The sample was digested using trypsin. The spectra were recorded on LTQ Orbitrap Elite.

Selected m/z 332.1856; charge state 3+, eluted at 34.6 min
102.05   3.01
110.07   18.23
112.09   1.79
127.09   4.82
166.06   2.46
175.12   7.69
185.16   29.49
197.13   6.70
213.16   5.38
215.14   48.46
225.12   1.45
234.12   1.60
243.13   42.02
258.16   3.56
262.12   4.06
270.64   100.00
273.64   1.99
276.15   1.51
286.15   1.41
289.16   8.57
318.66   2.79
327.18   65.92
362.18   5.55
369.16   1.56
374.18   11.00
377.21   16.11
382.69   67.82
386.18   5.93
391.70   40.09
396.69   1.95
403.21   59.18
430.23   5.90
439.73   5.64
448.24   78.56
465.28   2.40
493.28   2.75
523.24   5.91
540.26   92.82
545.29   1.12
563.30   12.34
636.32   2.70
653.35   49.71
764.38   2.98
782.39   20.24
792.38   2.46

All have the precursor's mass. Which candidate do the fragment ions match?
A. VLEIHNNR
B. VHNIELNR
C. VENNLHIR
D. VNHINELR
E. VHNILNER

VLEIHNNR, choice A. Matched b and y ions per candidate: 11 for A, 3 for B, 2 for C, 2 for D and 2 for E.

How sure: very strong
Interpreted peaks: 175.12 y1, 289.16 y2, 403.21 y3, 540.26 y4, 270.64 y4^2+, 653.35 y5, 327.18 y5^2+, 782.39 y6, 391.70 y6^2+, 448.24 y7^2+, 213.16 b2, 386.18 y3-NH3, 523.24 y4-NH3, 262.12 y4-NH3^2+, 636.32 y5-NH3, 318.66 y5-NH3^2+, 764.38 y6-H2O, 382.69 y6-H2O^2+, 439.73 y7-NH3^2+, 185.16 a2, 215.14 int. LE-CO, 225.12 int. LE-H2O, 243.13 int. LE, 493.28 int. LEIH, 102.05 Imm-E, 110.07 Imm-H, 112.09 Imm-R-NH3